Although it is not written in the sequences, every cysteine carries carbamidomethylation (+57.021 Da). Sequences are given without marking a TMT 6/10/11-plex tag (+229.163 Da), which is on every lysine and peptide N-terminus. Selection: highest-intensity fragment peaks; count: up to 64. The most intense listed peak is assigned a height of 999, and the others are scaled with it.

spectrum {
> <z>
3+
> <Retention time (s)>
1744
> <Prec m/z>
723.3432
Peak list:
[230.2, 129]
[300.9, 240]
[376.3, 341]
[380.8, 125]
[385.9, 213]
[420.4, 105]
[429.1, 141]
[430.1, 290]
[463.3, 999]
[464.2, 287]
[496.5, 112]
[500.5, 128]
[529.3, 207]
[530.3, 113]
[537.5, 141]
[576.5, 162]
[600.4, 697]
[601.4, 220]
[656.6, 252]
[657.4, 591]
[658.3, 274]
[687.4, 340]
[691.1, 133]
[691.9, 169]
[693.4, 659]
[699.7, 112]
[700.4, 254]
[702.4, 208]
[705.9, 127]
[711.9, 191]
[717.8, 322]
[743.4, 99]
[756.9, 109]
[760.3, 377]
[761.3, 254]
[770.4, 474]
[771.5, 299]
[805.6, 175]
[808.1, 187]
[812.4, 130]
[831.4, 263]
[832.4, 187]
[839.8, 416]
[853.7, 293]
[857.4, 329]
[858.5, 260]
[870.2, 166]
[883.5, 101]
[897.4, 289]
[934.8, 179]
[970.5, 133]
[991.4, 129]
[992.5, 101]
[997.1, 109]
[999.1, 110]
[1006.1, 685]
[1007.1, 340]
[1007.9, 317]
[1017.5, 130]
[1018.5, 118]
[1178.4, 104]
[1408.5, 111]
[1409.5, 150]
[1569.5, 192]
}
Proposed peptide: AEVQLSCCCACHSK
Chance of being right: 99%
Modifications: only the fixed ones | Calculated monoisotopic mass: 2167.0048 Da | Mass error: +1.4 ppm | Explained intensity: 52% | Cleavages seen: 13 of 13 | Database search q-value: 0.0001 | Taxon: Homo sapiens | Observed mass: 2167.008 Da
Annotation: 463.3 = y2, 600.4 = y3, 657.4 = b4, 770.4 = b5, 760.3 = y4, 376.3 = y1, 857.4 = b6, 771.5 = b5 isotope, 853.7 = b12++, 430.1 = b2, 464.2 = y2 isotope, 658.3 = b4 isotope, 831.4 = y5, 656.6 = y8++, 300.9 = y3++, 601.4 = y3 isotope, 385.9 = b5++, 529.3 = b3, 934.8 = y13++, 870.2 = y12++, 576.5 = y7++, 1017.5 = b7, 991.4 = y6, 380.8 = y4++, 699.7 = y9++, 496.5 = y6++, 1408.5 = b10, 992.5 = y6 isotope, 743.4 = y4-NH3

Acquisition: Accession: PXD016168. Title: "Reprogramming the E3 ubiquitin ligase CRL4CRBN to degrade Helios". In terms of species, the sample is from Homo sapiens. The sample: run type: fraction series; strain: Jurkat; material: cells; health: T-cell acute lymphoblastic leukemia cell line; time: 4 hours; tmt channels: vehicle (DMSO) x3, ALV1 1 µM, ALV2 1 µM; fraction: 6. The protein sample was treated with trypsin for digestion. Spectra were recorded on Orbitrap Fusion Lumos using CID fragmentation. Expect fragment mass errors of up to 0.5 m/z.